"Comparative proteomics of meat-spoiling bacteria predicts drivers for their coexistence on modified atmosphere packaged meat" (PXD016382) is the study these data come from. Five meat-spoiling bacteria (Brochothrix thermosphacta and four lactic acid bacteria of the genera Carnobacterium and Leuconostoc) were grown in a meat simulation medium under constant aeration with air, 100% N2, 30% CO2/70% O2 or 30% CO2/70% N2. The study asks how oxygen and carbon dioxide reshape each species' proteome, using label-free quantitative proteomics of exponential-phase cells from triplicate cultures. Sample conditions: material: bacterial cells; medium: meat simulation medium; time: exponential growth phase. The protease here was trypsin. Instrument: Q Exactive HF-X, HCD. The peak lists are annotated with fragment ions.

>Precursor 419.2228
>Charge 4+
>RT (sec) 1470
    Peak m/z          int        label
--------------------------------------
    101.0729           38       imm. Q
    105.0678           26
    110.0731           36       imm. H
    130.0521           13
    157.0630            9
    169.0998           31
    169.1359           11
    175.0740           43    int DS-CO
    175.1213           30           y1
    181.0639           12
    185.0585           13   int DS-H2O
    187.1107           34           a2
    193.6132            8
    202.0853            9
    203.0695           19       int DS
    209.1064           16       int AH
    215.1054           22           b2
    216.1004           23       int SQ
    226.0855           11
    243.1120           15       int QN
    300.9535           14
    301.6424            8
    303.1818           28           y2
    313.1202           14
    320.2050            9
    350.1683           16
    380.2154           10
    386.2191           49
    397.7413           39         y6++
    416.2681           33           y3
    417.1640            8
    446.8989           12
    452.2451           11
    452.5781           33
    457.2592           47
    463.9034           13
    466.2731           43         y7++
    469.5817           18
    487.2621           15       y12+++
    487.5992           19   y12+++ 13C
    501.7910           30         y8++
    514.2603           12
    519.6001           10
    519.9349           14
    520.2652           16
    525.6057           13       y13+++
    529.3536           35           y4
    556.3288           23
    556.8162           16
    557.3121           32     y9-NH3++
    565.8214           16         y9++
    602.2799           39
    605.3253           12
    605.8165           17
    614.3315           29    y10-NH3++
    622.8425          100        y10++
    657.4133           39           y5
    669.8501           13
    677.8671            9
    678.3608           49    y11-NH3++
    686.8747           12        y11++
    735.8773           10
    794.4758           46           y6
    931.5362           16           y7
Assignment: VDSQNQAHHQLIQR
Probability: 99%
Other candidates: none
Modified residues: none
Molecular formula: C69H112N26O23
Explained intensity: 60%
Bond coverage: 13 of 13
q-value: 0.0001
Protein: GNAT family N-acetyltransferase (RAK27_07090, A0AAW9JY39)
Residues: 155-168
Organism: Carnobacterium maltaromaticum
Observed mass: 1672.862 Da
Order not fixed by the main ion series: none
Probable co-eluting peptide: RPGSM[Oxidation]GPVAPNR, charge 3, m/z 418.89; its peaks: 386.22 -> y3 | 457.26 -> y4 | 556.33 -> y5 | 602.28 -> b6